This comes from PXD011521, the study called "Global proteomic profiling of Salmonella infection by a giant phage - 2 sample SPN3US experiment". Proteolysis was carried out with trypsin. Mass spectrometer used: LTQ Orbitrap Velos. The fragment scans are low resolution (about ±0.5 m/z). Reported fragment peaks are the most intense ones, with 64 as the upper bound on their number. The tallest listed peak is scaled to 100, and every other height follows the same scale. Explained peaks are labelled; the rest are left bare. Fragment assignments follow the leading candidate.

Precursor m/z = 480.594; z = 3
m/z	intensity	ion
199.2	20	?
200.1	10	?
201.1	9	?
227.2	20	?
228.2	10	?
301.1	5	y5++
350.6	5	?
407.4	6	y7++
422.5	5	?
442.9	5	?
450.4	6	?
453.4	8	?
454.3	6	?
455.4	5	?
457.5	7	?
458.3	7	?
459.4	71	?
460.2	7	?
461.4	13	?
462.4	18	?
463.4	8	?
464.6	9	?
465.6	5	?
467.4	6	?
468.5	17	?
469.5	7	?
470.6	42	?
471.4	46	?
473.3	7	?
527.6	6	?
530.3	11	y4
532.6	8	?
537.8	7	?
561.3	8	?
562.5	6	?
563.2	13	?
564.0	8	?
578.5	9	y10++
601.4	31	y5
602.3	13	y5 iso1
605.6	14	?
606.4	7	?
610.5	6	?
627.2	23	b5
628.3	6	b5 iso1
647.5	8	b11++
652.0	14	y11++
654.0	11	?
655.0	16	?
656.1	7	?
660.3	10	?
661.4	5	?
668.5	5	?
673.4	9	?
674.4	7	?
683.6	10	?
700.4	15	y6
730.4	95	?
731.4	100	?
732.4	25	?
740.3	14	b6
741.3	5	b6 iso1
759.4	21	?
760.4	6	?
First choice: HM(ox)VNELVANLRK (prob. 99%)
Molecular formula: C61H106N20O18S
Monoisotopic mass: 1438.7715 Da
Share of listed intensity explained: 17%
Bonds covered: 7 of 11
Order not fixed by the main ion series: V3-E5, N9-R11